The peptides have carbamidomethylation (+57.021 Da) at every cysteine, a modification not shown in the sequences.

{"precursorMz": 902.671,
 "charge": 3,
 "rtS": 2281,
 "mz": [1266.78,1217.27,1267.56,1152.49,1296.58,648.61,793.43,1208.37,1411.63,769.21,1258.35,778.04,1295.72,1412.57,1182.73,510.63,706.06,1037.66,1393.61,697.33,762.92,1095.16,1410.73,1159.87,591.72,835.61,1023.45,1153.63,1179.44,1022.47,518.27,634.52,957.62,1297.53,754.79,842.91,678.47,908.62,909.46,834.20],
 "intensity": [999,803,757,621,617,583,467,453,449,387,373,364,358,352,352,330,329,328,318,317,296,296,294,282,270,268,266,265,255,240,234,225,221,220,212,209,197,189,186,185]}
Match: HLVCN[Ammonia-loss]GDQDCLDGSDEDDCEDVR
Reliability: tentative, 45%
Could also be: HLVCNGDQ[Ammonia-loss]DCLDGSDEDDCEDVR (speculative, 25%)
The site of the modification is ambiguous.
Precursor neutral mass: 2704.991 Da
Fragment annotation, assuming the first:
510.63  b(4)
518.27  y(4)
591.72  b(10)++
648.61  b(11)++
678.47  y(5)
706.06  b(12)++
762.92  y(13)++
769.21  b(14)-H2O++
778.04  b(14)++
793.43  y(6)
834.20  y(14)-H2O++
835.61  b(15)++
842.91  y(14)++
908.62  y(7)
957.62  b(17)++
1022.47  b(9)
1037.66  y(8)
1095.16  b(19)++
1152.49  y(9)
1153.63  y(9) iso1
1159.87  b(20)++
1182.73  b(10)
1217.27  b(21)++
1266.78  b(22)++
1295.72  b(11)
1296.58  y(11)
1297.53  y(11) iso1
1410.73  b(12)
1411.63  y(12)
1412.57  y(12) iso1

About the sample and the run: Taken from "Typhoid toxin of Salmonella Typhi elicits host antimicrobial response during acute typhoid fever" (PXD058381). The material is from Homo sapiens. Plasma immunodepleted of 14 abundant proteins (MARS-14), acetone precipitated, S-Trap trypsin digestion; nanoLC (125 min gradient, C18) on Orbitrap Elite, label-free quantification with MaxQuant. The sample: material: blood plasma, immunodepleted of 14 abundant proteins. For digestion, trypsin was used. Setup: LTQ Orbitrap Elite, CID. Fragments were measured at unit resolution, so match them within 0.5 m/z.